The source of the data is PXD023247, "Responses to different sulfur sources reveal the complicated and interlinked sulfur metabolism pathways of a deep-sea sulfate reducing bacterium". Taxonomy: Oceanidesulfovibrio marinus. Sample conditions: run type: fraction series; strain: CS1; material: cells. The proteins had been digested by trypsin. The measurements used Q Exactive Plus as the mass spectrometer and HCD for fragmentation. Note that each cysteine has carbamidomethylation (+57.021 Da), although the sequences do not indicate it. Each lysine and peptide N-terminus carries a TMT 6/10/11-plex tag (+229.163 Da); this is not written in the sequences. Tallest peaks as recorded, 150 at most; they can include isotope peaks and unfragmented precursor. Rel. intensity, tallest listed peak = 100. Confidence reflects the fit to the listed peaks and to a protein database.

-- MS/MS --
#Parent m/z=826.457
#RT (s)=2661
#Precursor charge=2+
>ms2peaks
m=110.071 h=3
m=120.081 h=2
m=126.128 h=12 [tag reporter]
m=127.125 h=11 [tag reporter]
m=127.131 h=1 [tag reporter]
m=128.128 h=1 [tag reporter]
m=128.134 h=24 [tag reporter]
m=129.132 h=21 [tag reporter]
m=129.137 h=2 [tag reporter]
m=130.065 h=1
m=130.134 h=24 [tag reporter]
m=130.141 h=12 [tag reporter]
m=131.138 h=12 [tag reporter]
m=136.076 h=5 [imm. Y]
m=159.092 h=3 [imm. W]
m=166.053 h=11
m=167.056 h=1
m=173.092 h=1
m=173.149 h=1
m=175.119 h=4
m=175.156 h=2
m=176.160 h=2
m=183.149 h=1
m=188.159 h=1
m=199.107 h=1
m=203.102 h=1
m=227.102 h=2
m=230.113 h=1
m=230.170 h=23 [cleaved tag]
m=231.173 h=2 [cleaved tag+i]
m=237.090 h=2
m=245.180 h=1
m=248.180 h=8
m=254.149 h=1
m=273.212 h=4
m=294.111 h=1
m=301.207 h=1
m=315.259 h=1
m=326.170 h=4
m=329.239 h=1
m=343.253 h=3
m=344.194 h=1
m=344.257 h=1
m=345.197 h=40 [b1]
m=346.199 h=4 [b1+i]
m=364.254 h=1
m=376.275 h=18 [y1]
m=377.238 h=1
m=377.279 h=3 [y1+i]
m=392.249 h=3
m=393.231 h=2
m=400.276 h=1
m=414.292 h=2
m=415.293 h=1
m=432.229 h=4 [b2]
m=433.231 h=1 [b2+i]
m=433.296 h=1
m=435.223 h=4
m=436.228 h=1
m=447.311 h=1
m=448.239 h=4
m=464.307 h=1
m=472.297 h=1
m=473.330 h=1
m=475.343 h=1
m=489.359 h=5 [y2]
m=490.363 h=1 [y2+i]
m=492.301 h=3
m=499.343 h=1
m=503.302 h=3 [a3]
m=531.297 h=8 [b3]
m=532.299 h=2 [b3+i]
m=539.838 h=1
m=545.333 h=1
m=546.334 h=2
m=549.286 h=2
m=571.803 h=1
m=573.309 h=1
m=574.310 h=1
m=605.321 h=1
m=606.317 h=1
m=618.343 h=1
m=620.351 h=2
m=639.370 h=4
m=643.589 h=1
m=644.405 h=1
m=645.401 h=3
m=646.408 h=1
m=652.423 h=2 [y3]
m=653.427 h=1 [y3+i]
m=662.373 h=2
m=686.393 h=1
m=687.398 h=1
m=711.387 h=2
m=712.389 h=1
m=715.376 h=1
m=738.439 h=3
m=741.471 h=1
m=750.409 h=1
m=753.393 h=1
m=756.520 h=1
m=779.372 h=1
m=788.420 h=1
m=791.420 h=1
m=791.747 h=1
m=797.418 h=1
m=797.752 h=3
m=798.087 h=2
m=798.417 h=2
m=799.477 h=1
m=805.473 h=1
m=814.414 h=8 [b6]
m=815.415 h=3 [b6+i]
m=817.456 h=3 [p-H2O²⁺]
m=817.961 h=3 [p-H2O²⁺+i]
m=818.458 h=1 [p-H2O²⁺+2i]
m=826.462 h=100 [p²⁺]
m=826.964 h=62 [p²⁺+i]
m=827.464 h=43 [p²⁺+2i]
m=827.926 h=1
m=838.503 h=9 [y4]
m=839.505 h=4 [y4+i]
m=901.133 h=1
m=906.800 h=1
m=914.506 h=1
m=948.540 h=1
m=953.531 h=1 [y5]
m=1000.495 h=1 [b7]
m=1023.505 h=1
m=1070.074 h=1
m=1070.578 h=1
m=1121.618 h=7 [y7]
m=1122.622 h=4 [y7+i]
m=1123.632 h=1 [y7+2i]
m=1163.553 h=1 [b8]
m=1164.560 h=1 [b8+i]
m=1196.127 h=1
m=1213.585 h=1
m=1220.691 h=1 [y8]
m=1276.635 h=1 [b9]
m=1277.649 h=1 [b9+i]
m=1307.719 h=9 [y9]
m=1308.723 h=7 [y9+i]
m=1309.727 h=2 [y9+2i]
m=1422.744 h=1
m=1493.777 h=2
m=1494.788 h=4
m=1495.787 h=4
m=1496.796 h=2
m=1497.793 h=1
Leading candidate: N(deam)SVPADWYLK
Match confidence: 0.99
Runners-up: n/a
Molecular formula: C72[13C]8H120N14[15N]2O21 | Monoisotopic mass: 1650.9023 Da | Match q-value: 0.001 | Taxon: Oceanidesulfovibrio marinus